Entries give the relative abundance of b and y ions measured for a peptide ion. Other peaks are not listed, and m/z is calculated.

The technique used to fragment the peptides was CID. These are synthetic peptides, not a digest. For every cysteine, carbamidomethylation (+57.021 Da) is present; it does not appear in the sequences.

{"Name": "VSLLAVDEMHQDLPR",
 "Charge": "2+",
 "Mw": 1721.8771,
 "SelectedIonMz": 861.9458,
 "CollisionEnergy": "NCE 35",
 "msms": [[272.172, 17, "y2"], [300.192, 3, "b3"], [385.256, 53, "y3"], [413.276, 4, "b4"], [484.313, 13, "b5"], [500.283, 15, "y4"], [513.245, 2, "y8²⁺"], [548.279, 1, "b10²⁺"], [570.759, 1, "y9²⁺"], [583.381, 7, "b6"], [612.308, 2, "b11²⁺"], [620.293, 8, "y10²⁺"], [628.341, 41, "y5"], [655.812, 28, "y11²⁺"], [698.408, 8, "b7"], [712.354, 29, "y12²⁺"], [726.364, 1, "b13²⁺"], [765.400, 56, "y6"], [768.896, 27, "y13²⁺"], [774.890, 2, "b14²⁺"], [812.412, 14, "y14²⁺"], [827.451, 9, "b8"], [896.441, 36, "y7"], [958.491, 7, "b9"], [1025.483, 39, "y8"], [1095.550, 26, "b10"], [1140.510, 100, "y9"], [1223.609, 19, "b11"], [1239.579, 57, "y10"], [1310.616, 43, "y11"], [1338.636, 44, "b12"], [1423.700, 8, "y12"], [1451.720, 38, "b13"], [1536.784, 1, "y13"], [1548.773, 3, "b14"]]}

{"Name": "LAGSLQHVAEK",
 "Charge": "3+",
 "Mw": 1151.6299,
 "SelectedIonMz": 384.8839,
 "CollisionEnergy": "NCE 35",
 "msms": [[147.113, 1, "y1"], [185.128, 21, "b2"], [242.150, 1, "b3"], [276.155, 1, "y2"], [292.164, 1, "y5²⁺"], [329.182, 1, "b4"], [347.193, 2, "y3"], [354.195, 1, "b7²⁺"], [356.193, 1, "y6²⁺"], [412.735, 3, "y7²⁺"], [439.248, 1, "b9²⁺"], [442.266, 1, "b5"], [446.261, 1, "y4"], [456.251, 2, "y8²⁺"], [484.762, 100, "y9²⁺"], [503.769, 1, "b10²⁺"], [520.280, 36, "y10²⁺"], [570.325, 1, "b6"], [583.320, 2, "y5"], [707.383, 1, "b7"], [711.378, 1, "y6"], [806.452, 1, "b8"], [824.462, 1, "y7"], [877.489, 1, "b9"]]}

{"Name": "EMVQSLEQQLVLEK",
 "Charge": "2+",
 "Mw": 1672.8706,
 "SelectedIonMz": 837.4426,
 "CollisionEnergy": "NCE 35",
 "msms": [[261.090, 3, "b2"], [276.155, 10, "y2"], [360.159, 5, "b3"], [389.239, 74, "y3"], [429.258, 1, "y7²⁺"], [488.217, 44, "b4"], [488.308, 44, "y4"], [575.249, 5, "b5"], [601.392, 22, "y5"], [657.867, 20, "y11²⁺"], [688.333, 13, "b6"], [707.401, 31, "y12²⁺"], [729.451, 21, "y6"], [817.376, 11, "b7"], [857.509, 33, "y7"], [945.435, 10, "b8"], [986.552, 84, "y8"], [1073.493, 9, "b9"], [1099.636, 31, "y9"], [1186.577, 100, "b10"], [1186.668, 100, "y10"], [1285.646, 61, "b11"], [1314.726, 26, "y11"], [1398.730, 19, "b12"], [1413.795, 3, "y12"], [1527.772, 20, "b13"]]}

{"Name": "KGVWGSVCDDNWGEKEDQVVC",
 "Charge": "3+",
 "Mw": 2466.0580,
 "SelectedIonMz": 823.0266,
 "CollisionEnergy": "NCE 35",
 "msms": [[236.139, 1, "b4²⁺"], [278.117, 5, "y2"], [285.192, 1, "b3"], [308.166, 1, "b6²⁺"], [377.185, 2, "y3"], [439.208, 1, "y7²⁺"], [471.271, 1, "b4"], [495.229, 3, "b9²⁺"], [505.244, 1, "y4"], [528.293, 1, "b5"], [532.240, 3, "y9²⁺"], [615.325, 1, "b6"], [620.271, 1, "y5"], [625.280, 1, "y10²⁺"], [702.804, 4, "b12²⁺"], [714.393, 2, "b7"], [731.314, 4, "b13²⁺"], [739.814, 1, "y12²⁺"], [749.313, 1, "y6"], [795.836, 7, "b14²⁺"], [797.328, 2, "y13²⁺"], [874.424, 1, "b8"], [877.343, 2, "y14²⁺"], [877.408, 2, "y7"], [924.404, 2, "b16²⁺"], [926.877, 1, "y15²⁺"], [970.393, 1, "y16²⁺"], [981.918, 4, "b17²⁺"], [989.451, 1, "b9"], [998.904, 1, "y17²⁺"], [1006.451, 1, "y8"], [1045.947, 17, "b18²⁺"], [1063.472, 2, "y9"], [1095.481, 75, "b19²⁺"], [1104.478, 1, "b10"], [1141.478, 1, "y19²⁺"], [1145.016, 100, "b20²⁺"], [1169.989, 1, "y20²⁺"], [1218.521, 1, "b11"], [1249.552, 1, "y10"], [1363.595, 1, "y11"], [1404.600, 1, "b12"], [1461.622, 1, "b13"], [1590.664, 1, "b14"]]}

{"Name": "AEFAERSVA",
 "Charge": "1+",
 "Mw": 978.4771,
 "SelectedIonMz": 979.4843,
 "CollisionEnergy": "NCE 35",
 "msms": [[348.155, 6, "b3"], [419.193, 4, "b4"], [432.257, 23, "y4"], [548.235, 2, "b5"], [561.299, 2, "y5"], [632.336, 4, "y6"], [704.336, 28, "b6"], [779.405, 100, "y7"], [791.368, 12, "b7"], [890.437, 17, "b8"], [908.447, 28, "y8"]]}

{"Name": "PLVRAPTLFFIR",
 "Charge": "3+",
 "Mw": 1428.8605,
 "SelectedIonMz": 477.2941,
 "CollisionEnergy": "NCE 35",
 "msms": [[175.119, 2, "y1"], [211.144, 8, "b2"], [218.139, 1, "y3²⁺"], [233.660, 2, "b4²⁺"], [269.179, 2, "b5²⁺"], [288.203, 8, "y2"], [291.674, 8, "y4²⁺"], [310.213, 1, "b3"], [317.705, 2, "b6²⁺"], [348.216, 2, "y5²⁺"], [368.229, 9, "b7²⁺"], [424.771, 9, "b8²⁺"], [435.271, 26, "y3"], [447.266, 2, "y7²⁺"], [466.314, 3, "b4"], [482.784, 1, "y8²⁺"], [498.305, 3, "b9²⁺"], [537.351, 3, "b5"], [560.835, 6, "y9²⁺"], [571.840, 1, "b10²⁺"], [582.340, 35, "y4"], [610.369, 100, "y10²⁺"], [628.382, 1, "b11²⁺"], [634.404, 1, "b6"], [666.911, 46, "y11²⁺"], [695.424, 8, "y5"], [735.451, 11, "b7"], [796.472, 2, "y6"], [848.535, 11, "b8"], [893.524, 1, "y7"], [964.561, 1, "y8"], [995.604, 1, "b9"], [1142.672, 1, "b10"]]}

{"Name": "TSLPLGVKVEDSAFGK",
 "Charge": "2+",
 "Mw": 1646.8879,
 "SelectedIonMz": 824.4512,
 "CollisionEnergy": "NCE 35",
 "msms": [[302.171, 1, "b3"], [351.203, 5, "y3"], [399.224, 2, "b4"], [422.240, 2, "y4"], [448.284, 1, "b9²⁺"], [490.756, 1, "y9²⁺"], [509.272, 22, "y5"], [512.308, 2, "b5"], [540.290, 1, "y10²⁺"], [568.801, 4, "y11²⁺"], [570.319, 1, "b11²⁺"], [613.835, 1, "b12²⁺"], [624.299, 8, "y6"], [625.343, 4, "y12²⁺"], [649.354, 2, "b13²⁺"], [668.398, 4, "b7"], [673.869, 100, "y13²⁺"], [722.888, 2, "b14²⁺"], [730.411, 13, "y14²⁺"], [751.398, 2, "b15²⁺"], [753.341, 11, "y7"], [773.927, 4, "y15²⁺"], [796.493, 17, "b8"], [852.410, 16, "y8"], [895.561, 6, "b9"], [980.505, 24, "y9"], [1024.604, 4, "b10"], [1079.573, 5, "y10"], [1136.595, 21, "y11"], [1139.631, 23, "b11"], [1226.663, 1, "b12"], [1249.679, 6, "y12"], [1297.700, 4, "b13"], [1346.731, 20, "y13"], [1444.768, 7, "b14"], [1459.816, 1, "y14"], [1501.790, 3, "b15"]]}

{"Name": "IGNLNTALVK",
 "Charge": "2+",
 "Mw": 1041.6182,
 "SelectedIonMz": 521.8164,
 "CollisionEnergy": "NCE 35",
 "msms": [[147.113, 1, "y1"], [171.113, 9, "b2"], [246.181, 16, "y2"], [285.156, 32, "b3"], [323.200, 1, "y6²⁺"], [359.265, 16, "y3"], [379.742, 1, "y7²⁺"], [398.240, 21, "b4"], [430.302, 13, "y4"], [436.764, 34, "y8²⁺"], [465.274, 6, "y9²⁺"], [531.350, 22, "y5"], [613.330, 2, "b6"], [645.393, 100, "y6"], [684.367, 3, "b7"], [758.477, 35, "y7"], [797.452, 7, "b8"], [872.520, 39, "y8"], [896.520, 14, "b9"], [929.541, 46, "y9"]]}

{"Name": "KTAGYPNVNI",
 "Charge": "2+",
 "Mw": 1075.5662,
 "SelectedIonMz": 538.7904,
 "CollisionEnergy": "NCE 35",
 "msms": [[230.150, 1, "b2"], [246.145, 14, "y2"], [261.140, 1, "b5²⁺"], [301.187, 1, "b3"], [309.666, 1, "b6²⁺"], [345.213, 2, "y3"], [358.208, 3, "b4"], [366.687, 1, "b7²⁺"], [416.222, 6, "b8²⁺"], [473.243, 28, "b9²⁺"], [521.272, 100, "b5"], [556.309, 52, "y5"], [618.325, 2, "b6"], [719.372, 1, "y6"], [732.367, 4, "b7"], [776.394, 2, "y7"], [831.436, 32, "b8"], [847.431, 2, "y8"], [945.479, 10, "b9"], [948.479, 1, "y9"]]}